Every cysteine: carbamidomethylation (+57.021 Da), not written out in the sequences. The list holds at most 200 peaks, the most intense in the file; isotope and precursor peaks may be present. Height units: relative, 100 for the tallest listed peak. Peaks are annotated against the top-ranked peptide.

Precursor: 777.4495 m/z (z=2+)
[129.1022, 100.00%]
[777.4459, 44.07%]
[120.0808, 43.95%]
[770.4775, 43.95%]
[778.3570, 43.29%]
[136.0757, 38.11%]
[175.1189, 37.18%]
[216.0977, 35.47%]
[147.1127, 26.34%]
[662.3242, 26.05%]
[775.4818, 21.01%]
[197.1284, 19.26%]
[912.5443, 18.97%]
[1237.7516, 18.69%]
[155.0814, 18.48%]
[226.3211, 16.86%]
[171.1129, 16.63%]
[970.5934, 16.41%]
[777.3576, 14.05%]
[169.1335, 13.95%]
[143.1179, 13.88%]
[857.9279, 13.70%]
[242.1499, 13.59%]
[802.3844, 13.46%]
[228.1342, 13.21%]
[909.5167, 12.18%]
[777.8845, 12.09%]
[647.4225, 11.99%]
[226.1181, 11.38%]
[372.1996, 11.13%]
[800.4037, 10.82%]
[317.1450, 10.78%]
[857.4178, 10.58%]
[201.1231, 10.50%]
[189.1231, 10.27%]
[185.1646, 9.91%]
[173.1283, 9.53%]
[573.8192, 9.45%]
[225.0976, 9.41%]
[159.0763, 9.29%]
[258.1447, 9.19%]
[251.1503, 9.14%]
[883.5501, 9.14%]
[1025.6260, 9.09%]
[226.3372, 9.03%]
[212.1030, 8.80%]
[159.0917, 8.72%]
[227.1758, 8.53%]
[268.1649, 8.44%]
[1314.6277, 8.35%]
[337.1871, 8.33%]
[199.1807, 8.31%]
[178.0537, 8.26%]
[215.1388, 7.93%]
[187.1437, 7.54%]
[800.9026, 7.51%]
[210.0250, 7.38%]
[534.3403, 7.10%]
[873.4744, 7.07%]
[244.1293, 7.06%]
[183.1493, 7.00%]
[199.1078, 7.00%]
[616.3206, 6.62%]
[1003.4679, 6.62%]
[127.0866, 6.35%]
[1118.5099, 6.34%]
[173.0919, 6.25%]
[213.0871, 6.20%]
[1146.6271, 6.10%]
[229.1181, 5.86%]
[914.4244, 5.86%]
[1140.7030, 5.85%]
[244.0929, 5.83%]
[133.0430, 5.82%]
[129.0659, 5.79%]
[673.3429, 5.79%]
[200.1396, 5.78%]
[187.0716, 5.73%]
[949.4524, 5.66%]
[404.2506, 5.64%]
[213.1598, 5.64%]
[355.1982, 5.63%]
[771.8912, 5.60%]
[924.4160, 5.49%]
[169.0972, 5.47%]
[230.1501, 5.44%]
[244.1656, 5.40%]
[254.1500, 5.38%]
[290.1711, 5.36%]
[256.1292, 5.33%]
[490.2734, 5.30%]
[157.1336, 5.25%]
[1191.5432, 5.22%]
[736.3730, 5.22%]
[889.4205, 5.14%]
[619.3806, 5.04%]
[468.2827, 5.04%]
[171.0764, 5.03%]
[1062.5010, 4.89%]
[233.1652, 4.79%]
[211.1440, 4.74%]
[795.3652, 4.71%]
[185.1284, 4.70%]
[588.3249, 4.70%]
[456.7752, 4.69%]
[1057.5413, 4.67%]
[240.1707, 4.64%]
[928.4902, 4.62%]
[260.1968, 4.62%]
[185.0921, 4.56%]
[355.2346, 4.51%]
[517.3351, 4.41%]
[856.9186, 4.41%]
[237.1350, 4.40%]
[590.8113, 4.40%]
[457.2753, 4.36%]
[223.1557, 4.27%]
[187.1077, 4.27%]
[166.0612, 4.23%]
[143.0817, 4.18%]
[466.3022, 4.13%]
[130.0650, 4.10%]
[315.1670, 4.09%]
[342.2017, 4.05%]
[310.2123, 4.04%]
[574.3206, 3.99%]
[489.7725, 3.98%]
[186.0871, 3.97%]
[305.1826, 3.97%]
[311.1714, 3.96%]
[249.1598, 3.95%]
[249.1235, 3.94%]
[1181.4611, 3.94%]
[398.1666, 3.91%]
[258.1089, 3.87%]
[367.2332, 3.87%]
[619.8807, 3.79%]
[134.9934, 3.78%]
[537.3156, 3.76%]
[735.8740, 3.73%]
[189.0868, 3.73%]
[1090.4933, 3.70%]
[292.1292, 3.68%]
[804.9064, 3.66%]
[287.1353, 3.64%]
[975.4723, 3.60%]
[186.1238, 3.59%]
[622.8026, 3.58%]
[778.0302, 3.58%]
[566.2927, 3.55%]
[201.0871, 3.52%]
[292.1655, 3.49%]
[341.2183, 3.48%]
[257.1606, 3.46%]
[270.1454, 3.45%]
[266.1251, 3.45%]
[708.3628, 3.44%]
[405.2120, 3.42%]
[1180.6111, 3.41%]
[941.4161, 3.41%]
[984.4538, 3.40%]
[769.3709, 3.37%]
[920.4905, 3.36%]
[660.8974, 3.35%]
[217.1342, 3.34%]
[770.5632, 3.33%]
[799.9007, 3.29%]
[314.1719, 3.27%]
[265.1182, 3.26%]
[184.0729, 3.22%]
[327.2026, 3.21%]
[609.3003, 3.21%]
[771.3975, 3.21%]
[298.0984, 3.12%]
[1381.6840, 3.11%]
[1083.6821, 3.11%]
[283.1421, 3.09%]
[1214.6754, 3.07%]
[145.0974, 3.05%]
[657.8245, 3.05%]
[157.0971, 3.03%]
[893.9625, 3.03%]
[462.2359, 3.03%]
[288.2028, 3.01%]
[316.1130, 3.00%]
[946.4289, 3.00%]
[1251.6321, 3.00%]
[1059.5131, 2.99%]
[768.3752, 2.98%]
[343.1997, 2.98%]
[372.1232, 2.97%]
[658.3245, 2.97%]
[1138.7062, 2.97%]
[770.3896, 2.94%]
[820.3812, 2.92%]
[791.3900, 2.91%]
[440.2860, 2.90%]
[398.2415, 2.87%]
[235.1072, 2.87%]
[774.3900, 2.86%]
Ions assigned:
147.1127  y1 +K
305.1826  y3 +GT
404.2506  y4 +V
517.3351  y5 +L
770.4775  y8 +PGV
970.5934  y10 +SL
1083.6821  y11 +I
1140.7030  y12 +G
1237.7516  y13 +P
619.3806  y13++
216.0977  b2 +SQ
317.1450  b3 +T
129.1022  y1-H2O
230.1501  y2-H2O
660.8974  y14-H2O++
566.2927  b6-H2O
920.4905  b10-H2O
777.4459  prec++
619.8807  y13++ 13C
Assignment: SQTPGISLPGVLVGTK
Estimated probability: 99%
Modifications: none; Calculated mass: 1552.8825 Da; Precursor error: +1.3 ppm; Protein: Intraflagellar transport 27 (Ift27, A0A8I5ZYK4); Taxon: Rattus norvegicus; Order not shown by the fragments: S1-Q2, S7-L8, P9-V11, G14-T15

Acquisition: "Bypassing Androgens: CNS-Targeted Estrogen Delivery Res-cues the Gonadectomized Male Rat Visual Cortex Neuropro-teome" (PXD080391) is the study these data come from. Organism: Rattus norvegicus. Recorded for this sample: strain: Brown Norway; material: visual cortex; treatment: orchiectomy. Proteins were subjected to digestion with trypsin. Data acquired on Orbitrap Exploris 480.